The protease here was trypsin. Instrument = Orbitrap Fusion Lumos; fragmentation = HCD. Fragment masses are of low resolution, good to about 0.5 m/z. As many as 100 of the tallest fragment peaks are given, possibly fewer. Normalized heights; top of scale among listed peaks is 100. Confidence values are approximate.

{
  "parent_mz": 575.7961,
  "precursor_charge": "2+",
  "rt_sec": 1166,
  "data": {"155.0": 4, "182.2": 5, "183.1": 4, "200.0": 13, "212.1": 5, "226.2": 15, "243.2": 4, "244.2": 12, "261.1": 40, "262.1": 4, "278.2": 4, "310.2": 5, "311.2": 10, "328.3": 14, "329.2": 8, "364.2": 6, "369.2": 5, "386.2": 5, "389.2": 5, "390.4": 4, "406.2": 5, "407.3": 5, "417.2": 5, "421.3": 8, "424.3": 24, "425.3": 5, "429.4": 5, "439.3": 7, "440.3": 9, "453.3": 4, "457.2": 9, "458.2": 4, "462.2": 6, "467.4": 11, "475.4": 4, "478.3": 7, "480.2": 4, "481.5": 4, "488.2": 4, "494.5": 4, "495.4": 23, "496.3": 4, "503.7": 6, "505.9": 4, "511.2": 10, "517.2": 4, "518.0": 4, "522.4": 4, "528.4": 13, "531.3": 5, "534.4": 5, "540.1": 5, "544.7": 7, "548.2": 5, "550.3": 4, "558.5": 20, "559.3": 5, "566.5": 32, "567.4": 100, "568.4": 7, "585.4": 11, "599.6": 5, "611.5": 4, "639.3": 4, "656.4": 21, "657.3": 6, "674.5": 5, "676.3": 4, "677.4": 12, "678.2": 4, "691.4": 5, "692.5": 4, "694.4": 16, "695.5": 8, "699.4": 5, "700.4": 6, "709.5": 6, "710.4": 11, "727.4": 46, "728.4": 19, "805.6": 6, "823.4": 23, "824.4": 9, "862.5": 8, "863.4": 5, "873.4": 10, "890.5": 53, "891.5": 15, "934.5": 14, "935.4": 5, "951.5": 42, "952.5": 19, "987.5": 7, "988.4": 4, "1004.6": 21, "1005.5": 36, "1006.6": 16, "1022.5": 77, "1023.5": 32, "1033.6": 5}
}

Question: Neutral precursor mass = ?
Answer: Computed: 1149.578 Da. Method: (m/z − 1.00728) × 2.

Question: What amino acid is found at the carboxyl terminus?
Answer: K = lysine.

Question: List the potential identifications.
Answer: KAQEQAAYNK, very high, 99%

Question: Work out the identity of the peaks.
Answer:
1022.5  y9
890.5  b8
727.4  b7
951.5  y8
261.1  y2
1005.5  y9-NH3
1023.5  y9 13C
424.3  y3
495.4  y4
823.4  y7
656.4  b6
728.4  b7 13C
952.5  y8 13C
694.4  y6
1006.6  y9-NH3 13C
891.5  b8 13C
934.5  y8-NH3
328.3  b3
200.0  b2
244.2  y2-NH3
677.4  y6-NH3
585.4  b5
467.4  y8-H2O 2+
710.4  b7-NH3
311.2  b3-NH3
873.4  b8-NH3
440.3  b4-NH3
824.4  y7 13C
457.2  b4
862.5  a8
695.5  y6 13C
439.3  b4-H2O
478.3  y4-NH3
987.5  b9-NH3
657.3  b6 13C
709.5  b7-H2O
425.3  y3 13C
935.4  y8-NH3 13C
406.2  y3-H2O
182.2  b2-H2O
699.4  a7
310.2  b3-H2O
429.4  a4
496.3  y4 13C
988.4  b9-NH3 13C
639.3  b6-NH3
678.2  y6-NH3 13C

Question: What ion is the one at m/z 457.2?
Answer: The signal at m/z 457.2 corresponds to b4, namely the first 4 residues (KAQE), charge 1+.